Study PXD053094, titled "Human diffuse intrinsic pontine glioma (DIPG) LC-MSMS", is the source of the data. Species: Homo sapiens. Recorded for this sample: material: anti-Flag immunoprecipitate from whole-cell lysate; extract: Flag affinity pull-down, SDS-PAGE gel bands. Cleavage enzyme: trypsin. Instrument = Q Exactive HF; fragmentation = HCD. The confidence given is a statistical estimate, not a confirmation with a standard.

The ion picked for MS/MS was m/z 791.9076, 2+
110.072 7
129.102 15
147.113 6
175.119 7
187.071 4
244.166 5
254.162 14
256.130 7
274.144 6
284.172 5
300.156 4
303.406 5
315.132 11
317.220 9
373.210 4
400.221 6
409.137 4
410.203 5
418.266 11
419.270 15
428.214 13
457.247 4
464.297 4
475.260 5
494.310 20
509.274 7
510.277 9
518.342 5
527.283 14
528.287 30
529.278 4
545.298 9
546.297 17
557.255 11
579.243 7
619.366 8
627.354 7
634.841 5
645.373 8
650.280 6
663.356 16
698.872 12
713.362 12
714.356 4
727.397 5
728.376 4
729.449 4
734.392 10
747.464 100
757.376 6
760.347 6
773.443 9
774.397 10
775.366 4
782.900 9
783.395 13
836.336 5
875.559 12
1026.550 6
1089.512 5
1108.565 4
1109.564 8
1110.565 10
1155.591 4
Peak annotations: 110.072 = immonium H; 129.102 = y1-H2O; 147.113 = y1; 187.071 = b2; 254.162 = PR internal; 284.172 = y2; 300.156 = GLE internal; 315.132 = b4; 400.221 = a5; 409.137 = EC[Trioxidation]K internal; 410.203 = b5-H2O; 428.214 = b5; 464.297 = PRPL internal; 494.310 = y4; 557.255 = b6; 634.841 = y10++; 663.356 = y11++; 698.872 = y12++; 734.392 = y13++; 747.464 = y6; 782.900 = prec-H2O++; 783.395 = prec-NH3++; 875.559 = y7; 1026.550 = y8; 1089.512 = b10; 1155.591 = y9
Rank 1: DAAGLEC[Trioxidation]KPRPLHK
Assignment confidence: fairly high, 90%
Mods: trioxidation on C7
Molecular formula: C66H111N21O22S
Calculated monoisotopic mass: 1581.7933 Da
Intensity explained: 52%
Bonds covered: 11 of 13
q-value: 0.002
Taxon: Homo sapiens
Neutral mass: 1581.801 Da